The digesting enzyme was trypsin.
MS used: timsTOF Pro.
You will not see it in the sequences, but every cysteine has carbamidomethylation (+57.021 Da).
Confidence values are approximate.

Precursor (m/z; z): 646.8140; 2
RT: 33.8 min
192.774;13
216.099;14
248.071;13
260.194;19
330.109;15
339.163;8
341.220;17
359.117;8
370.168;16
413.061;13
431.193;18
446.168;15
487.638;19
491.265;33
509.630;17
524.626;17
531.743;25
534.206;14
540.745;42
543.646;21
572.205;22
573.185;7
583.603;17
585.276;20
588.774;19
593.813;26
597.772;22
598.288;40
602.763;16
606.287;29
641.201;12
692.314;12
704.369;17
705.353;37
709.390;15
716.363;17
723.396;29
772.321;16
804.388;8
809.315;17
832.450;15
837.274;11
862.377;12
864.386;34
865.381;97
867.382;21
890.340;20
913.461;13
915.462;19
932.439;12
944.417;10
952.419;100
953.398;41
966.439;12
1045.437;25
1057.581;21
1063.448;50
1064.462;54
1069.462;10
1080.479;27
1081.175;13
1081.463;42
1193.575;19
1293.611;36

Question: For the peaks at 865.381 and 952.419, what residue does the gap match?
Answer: Gap 87.038: serine (S), residue mass 87.032.

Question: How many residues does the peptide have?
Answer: Its length is 11 residues.

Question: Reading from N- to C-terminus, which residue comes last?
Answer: K (lysine).

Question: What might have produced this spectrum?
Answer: VLQSCVDACIK (prob. 99%)

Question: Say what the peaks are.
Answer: 260.194 -> y2 | 491.265 -> y4 | 606.287 -> y5 | 705.353 -> y6 | 865.381 -> y7 | 952.419 -> y8 | 1080.479 -> y9 | 540.745 -> y9^2+ | 1193.575 -> y10 | 341.220 -> b3 | 1063.448 -> y9-17 | 531.743 -> y9-18^2+ | 588.774 -> y10-17^2+ | 446.168 -> int. CVDA

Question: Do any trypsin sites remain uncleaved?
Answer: There are none.